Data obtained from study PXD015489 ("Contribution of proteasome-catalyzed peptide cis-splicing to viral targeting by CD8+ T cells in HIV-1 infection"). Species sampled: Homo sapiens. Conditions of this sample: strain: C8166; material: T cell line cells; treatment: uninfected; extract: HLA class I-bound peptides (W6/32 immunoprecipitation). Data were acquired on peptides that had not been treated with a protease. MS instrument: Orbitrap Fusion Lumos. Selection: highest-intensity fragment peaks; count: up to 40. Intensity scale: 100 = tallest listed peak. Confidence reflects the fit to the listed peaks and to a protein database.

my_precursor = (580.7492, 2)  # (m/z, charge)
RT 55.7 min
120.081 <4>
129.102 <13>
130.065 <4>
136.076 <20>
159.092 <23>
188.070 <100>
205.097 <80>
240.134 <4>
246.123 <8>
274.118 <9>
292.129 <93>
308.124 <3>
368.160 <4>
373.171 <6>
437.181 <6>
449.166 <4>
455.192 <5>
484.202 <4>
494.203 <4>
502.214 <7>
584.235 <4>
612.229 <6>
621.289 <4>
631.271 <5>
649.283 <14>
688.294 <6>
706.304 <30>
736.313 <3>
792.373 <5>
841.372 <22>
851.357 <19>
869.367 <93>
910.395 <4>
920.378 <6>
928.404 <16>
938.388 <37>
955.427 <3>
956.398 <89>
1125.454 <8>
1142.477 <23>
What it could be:
* KEDEFGYSW (99%)
Modifications: none
Elemental formula: C54H69N11O18
Monoisotopic mass: 1159.4822 Da
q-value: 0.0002
From protein: Multiple PDZ domain protein (MPDZ, O75970)
Location: 1326-1334
Interpreted peaks: 120.081 [Imm-F], 136.076 [Imm-Y], 159.092 [Imm-W], 205.097 [y1], 240.134 [b2-18], 274.118 [y2-18], 292.129 [y2], 308.124 [internal GYS], 368.160 [internal FGY], 373.171 [b3], 437.181 [y3-18], 449.166 [internal DEFG], 455.192 [y3], 484.202 [b4-18], 494.203 [y4-18], 502.214 [b4], 621.289 [a5], 631.271 [b5-18], 649.283 [b5], 688.294 [b6-18], 706.304 [b6], 841.372 [a7], 851.357 [b7-18], 869.367 [b7], 928.404 [a8], 938.388 [b8-18], 956.398 [b8]